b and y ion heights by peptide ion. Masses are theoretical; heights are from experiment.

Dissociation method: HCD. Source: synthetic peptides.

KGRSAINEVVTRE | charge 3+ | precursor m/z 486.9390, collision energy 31
148.060[15.0] y1
186.124[2.0] b2
250.651[2.0] b5²⁺
252.642[4.0] y4²⁺
302.177[3.0] y5²⁺
304.162[2.0] y2
307.193[8.0] b6²⁺
364.214[9.0] b7²⁺
405.209[34.0] y3
428.735[41.0] b8²⁺
478.270[19.0] b9²⁺
500.294[6.0] b5
504.278[100.0] y4
527.804[2.0] b10²⁺
559.296[1.0] y10²⁺
603.346[42.0] y5
613.378[11.0] b6
656.378[2.0] b12²⁺
665.857[14.0] y12²⁺
727.421[5.0] b7
732.389[18.0] y6
846.432[10.0] y7
856.464[12.0] b8
955.532[2.0] b9

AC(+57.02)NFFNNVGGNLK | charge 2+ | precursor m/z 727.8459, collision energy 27
147.113[12.0] y1
232.075[85.0] b2
260.197[11.0] y2
346.118[44.0] b3
374.240[6.0] y3
431.261[17.0] y4
481.756[2.0] y9²⁺
488.283[86.0] y5
493.186[34.0] b4
555.291[3.0] y10²⁺
587.351[26.0] y6
612.312[5.0] y11²⁺
640.255[7.0] b5
692.327[9.0] y12²⁺
701.394[32.0] y7
754.298[3.0] b6
815.437[73.0] y8
868.341[3.0] b7
962.505[100.0] y9
967.409[7.0] b8
1109.574[38.0] y10
1223.617[60.0] y11
1308.579[2.0] b12

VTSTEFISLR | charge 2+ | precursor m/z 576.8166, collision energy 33
175.119[8.0] y1
201.123[29.0] b2
288.203[3.0] y2
375.235[21.0] y3
488.319[21.0] y4
635.388[47.0] y5
764.430[32.0] y6
865.478[28.0] y7
952.510[100.0] y8
1053.557[26.0] y9

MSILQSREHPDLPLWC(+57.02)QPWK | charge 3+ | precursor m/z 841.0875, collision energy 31
147.113[13.0] y1
219.080[23.0] b2
332.164[17.0] b3
333.192[15.0] y2
430.245[58.0] y3
541.774[22.0] b9²⁺
557.779[26.0] y8²⁺
614.321[5.0] y9²⁺
647.814[100.0] b11²⁺
704.356[25.0] b12²⁺
718.334[24.0] y5
720.361[6.0] y11²⁺
752.882[6.0] b13²⁺
809.424[22.0] b14²⁺
902.464[5.0] b15²⁺
904.413[36.0] y6
945.482[16.0] b8
974.978[4.0] y15²⁺
982.479[4.0] b16²⁺
1017.497[16.0] y7
1039.007[7.0] y16²⁺
1046.509[5.0] b17²⁺
1082.541[67.0] b9
1114.550[75.0] y8
1227.634[16.0] y9
1294.621[15.0] b11

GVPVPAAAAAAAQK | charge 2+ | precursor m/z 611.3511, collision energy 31
147.113[5.0] y1
157.097[3.0] b2
254.150[24.0] b3
275.171[1.0] y2
346.208[2.0] y3
353.218[6.0] b4
417.246[3.0] y4
435.246[100.0] y10²⁺
484.780[3.0] y11²⁺
488.283[5.0] y5
533.306[5.0] y12²⁺
559.320[6.0] y6
630.357[7.0] y7
701.394[13.0] y8
772.431[8.0] y9
869.484[95.0] y10
968.552[4.0] y11
1065.605[7.0] y12

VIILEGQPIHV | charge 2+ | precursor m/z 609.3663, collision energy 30
118.086[5.0] y1
213.160[100.0] b2
255.145[30.0] y2
326.244[45.0] b3
439.328[5.0] b4
446.748[5.0] y8²⁺
465.282[49.0] y4
503.290[5.0] y9²⁺
568.370[3.0] b5
593.341[4.0] y5
650.362[41.0] y6
779.405[59.0] y7
892.489[64.0] y8
1005.573[56.0] y9
1118.657[3.0] y10

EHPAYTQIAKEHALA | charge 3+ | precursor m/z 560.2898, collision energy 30
203.139[14.0] y2
267.109[100.0] b2
350.158[2.0] b6²⁺
364.162[2.0] b3
370.208[2.0] y7²⁺
411.235[4.0] y4
414.188[3.0] b7²⁺
426.751[2.0] y8²⁺
435.199[2.0] b4
540.278[3.0] y5
570.296[12.0] b10²⁺
598.262[6.0] b5
622.835[6.0] y11²⁺
658.354[4.0] y12²⁺
668.373[11.0] y6
699.310[4.0] b6
703.347[10.0] b12²⁺
706.880[66.0] y13²⁺
738.865[12.0] b13²⁺
739.410[24.0] y7
827.368[8.0] b7
852.494[9.0] y8
940.452[2.0] b8
980.552[3.0] y9
1011.489[1.0] b9
1081.600[5.0] y10
1139.584[3.0] b10
1244.663[2.0] y11

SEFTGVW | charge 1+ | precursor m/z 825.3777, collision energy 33
205.097[59.0] y1
217.082[100.0] b2
304.166[33.0] y2
364.150[53.0] b3
465.198[23.0] b4
522.219[49.0] b5
621.288[20.0] b6

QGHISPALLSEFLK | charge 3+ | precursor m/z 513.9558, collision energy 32
147.113[11.0] y1
260.197[15.0] y2
262.135[2.0] b5²⁺
310.661[14.0] b6²⁺
323.146[10.0] b3
346.180[8.0] b7²⁺
368.716[4.0] y6²⁺
402.722[6.0] b8²⁺
407.265[17.0] y3
436.230[13.0] b4
509.303[5.0] y9²⁺
523.262[22.0] b5
536.308[14.0] y4
609.361[2.0] y11²⁺
620.315[1.0] b6
623.340[100.0] y5
691.352[74.0] b7
736.424[71.0] y6
804.436[43.0] b8
849.508[25.0] y7
920.545[6.0] y8
1017.598[3.0] y9

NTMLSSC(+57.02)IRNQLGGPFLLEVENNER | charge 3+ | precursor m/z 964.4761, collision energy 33
175.119[37.5] y1
216.098[83.0] b2
304.162[8.0] y2
347.138[30.7] b3
418.204[8.0] y3
460.222[11.4] b4
532.247[43.2] y4
661.290[39.8] y5
760.358[61.4] y6
889.401[69.3] y7
993.014[22.7] y17²⁺
1002.485[90.9] y8
1049.556[13.6] y18²⁺
1063.502[6.8] b9
1115.569[35.2] y9
1129.571[17.0] y19²⁺
1173.087[20.5] y20²⁺
1177.545[6.8] b10
1216.603[100.0] y21²⁺
1262.638[12.5] y10
1273.145[58.0] y22²⁺
1305.604[10.2] b11
1338.665[33.0] y23²⁺
1359.690[19.3] y11
1416.712[11.4] y12
1418.688[13.6] b12
1473.733[31.8] y13
1475.709[15.9] b13
1532.731[18.2] b14
1586.817[8.0] y14

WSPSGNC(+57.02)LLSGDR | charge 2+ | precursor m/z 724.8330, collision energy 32
175.119[8.0] y1
274.119[7.0] b2
347.167[5.0] y3
434.199[19.0] y4
539.751[2.0] y10²⁺
547.283[15.0] y5
588.277[100.0] y11²⁺
629.268[1.0] b6
631.793[9.0] y12²⁺
660.367[12.0] y6
820.398[13.0] y7
934.441[6.0] y8
991.463[23.0] y9
1078.495[29.0] y10
1175.547[41.0] y11
1262.579[7.0] y12

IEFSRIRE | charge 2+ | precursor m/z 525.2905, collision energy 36
243.134[100.0] b2
304.162[13.2] y2
404.227[92.4] y6²⁺
417.246[15.1] y3
451.764[32.1] b7²⁺
468.749[32.1] y7²⁺
660.379[15.1] y5
746.420[20.8] b6
936.490[18.9] y7

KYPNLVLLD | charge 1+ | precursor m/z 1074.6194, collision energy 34
247.129[11.0] y2
292.166[29.0] b2
389.218[11.0] b3
459.281[12.0] y4
503.261[19.0] b4
572.365[9.0] y5
616.345[58.0] b5
715.414[100.0] b6
783.461[100.0] y7
828.498[92.0] b7
941.582[59.0] b8
946.524[16.0] y8

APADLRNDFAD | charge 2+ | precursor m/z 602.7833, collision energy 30
134.045[16.0] y1
169.097[42.0] b2
205.082[29.0] y2
240.134[14.0] b3
352.150[3.0] y3
355.161[14.0] b4
427.212[54.0] b8²⁺
468.245[2.0] b5
500.746[74.0] b9²⁺
536.265[19.0] b10²⁺
567.265[100.0] y10²⁺
624.346[5.0] b6
737.321[12.0] y6
738.389[2.0] b7
850.405[34.0] y7
853.416[30.0] b8
965.432[31.0] y8
1000.485[34.0] b9
1036.469[61.0] y9
1071.522[5.0] b10
1133.522[11.0] y10